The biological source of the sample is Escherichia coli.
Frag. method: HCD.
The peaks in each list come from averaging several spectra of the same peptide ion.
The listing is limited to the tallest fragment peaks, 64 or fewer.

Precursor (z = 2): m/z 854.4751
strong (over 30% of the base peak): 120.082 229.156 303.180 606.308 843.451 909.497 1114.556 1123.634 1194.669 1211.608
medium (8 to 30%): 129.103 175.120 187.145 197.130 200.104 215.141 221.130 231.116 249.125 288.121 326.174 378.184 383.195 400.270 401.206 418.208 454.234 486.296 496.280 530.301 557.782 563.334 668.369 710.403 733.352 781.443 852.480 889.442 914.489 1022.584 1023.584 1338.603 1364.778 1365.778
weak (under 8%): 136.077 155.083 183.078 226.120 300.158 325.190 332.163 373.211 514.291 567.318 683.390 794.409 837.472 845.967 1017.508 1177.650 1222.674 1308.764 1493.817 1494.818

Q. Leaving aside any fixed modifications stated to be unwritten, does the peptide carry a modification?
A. Modifications to report: none.

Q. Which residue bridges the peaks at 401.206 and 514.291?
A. With a residue mass of 113.084, leucine or isoleucine (L/I) matches the gap of 113.085.

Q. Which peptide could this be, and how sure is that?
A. LTEGIATLGAAFYPKR - 0.99

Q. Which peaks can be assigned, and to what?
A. y1 (175.120), y3 (400.270), y4 (563.334), y5 (710.403), y6 (781.443), y7 (852.480), y8 (909.497), y9 (1022.584), y10 (1123.634), y11 (1194.669), y13 (1364.778), y14 (1493.817), b2 (215.141), b4 (401.206), b5 (514.291), y11-NH3 (1177.650), b2-H2O (197.130), b3-H2O (326.174), b4-H2O (383.195), b5-H2O (496.280), b6-H2O (567.318), b7-H2O (668.369), a2 (187.145), a4 (373.211), a5 (486.296), precursor-NH3++ (845.967), int. GAA (200.104), int. TEG (288.121), int. EGI (300.158), imm. F (120.082), imm. Y (136.077), y9 isotope (1023.584), y13 isotope (1365.778), y14 isotope (1494.818)

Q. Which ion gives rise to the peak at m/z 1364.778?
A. m/z 1364.778 represents y13, namely the last 13 residues (GIATLGAAFYPKR), charge 1+.

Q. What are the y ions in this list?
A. y1, y3, y4, y5, y6, y7, y8, y9, y10, y11, y13 and y14.